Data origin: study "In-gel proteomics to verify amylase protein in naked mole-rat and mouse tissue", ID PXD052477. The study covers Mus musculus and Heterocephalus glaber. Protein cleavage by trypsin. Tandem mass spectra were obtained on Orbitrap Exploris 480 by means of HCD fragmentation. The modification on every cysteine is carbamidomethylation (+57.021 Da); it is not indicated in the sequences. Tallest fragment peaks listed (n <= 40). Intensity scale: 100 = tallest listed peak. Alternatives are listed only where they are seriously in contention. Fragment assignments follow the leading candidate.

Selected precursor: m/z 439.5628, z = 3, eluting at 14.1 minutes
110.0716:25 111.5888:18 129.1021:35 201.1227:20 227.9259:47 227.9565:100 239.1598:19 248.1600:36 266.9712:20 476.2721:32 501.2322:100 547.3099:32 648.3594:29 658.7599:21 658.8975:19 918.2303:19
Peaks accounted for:
* 248.1600 = y2
* 476.2721 = y4
* 547.3099 = y5
* 648.3594 = y6
* 501.2322 = b5
* 129.1021 = y1-H2O
Candidates:
- KEGEGPATAEVTK - highly likely
Calculated monoisotopic mass: 1315.6620 Da | Precursor error: +3.5 ppm | Intensity explained: 46% | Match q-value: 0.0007 | Neutral mass: 1315.667 Da | Residues the ladder does not order: K1-G5, P6-A7, E10-V11, T12-K13